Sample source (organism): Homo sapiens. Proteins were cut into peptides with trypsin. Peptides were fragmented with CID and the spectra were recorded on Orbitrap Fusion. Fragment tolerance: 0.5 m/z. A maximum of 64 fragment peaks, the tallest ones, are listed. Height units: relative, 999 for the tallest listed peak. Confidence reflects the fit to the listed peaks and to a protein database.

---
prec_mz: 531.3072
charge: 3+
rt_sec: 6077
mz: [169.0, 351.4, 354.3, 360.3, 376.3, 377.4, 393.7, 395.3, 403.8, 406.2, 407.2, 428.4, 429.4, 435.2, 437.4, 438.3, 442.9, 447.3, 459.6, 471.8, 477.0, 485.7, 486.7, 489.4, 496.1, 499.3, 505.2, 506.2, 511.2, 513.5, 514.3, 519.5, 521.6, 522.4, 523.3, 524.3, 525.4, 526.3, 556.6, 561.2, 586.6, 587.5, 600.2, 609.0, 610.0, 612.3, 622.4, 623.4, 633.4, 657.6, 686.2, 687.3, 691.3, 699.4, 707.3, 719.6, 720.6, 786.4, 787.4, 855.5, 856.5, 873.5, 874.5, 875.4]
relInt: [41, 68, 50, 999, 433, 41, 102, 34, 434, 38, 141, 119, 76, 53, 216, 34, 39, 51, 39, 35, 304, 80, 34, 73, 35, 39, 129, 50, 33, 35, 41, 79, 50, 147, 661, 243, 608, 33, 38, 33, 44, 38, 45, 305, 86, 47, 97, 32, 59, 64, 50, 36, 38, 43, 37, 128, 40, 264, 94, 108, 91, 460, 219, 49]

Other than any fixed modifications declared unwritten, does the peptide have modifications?
Yes, modified as follows: a TMT 6/10/11-plex tag on the N-terminus and a TMT 6/10/11-plex tag on K10.

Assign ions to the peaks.
mz,ion
360.3,y4²⁺
376.3,y1
377.4,y1 isotope
393.7,b5²⁺
403.8,y5²⁺
428.4,b6-H2O²⁺
437.4,b6²⁺
477.0,b7-H2O²⁺
523.3,y2
524.3,y2 isotope
525.4,precursor-H2O³⁺
609.0,b9²⁺
622.4,y3
623.4,y3 isotope
719.6,y4
720.6,y4 isotope
786.4,b5
787.4,b5 isotope
855.5,b6-H2O
873.5,b6
874.5,b6 isotope

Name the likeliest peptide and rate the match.
(+229.16)-VQEAESPVFK(+229.16)
Conf.: 0.99

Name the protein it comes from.
Sodium-dependent phosphate transporter 2 (SLC20A2, Q08357), residues 263 to 272.

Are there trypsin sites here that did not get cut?
Missed cleavages: none.

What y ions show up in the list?
y1, y2, y3, y4 and y5.

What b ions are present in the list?
b5, b6 and b9.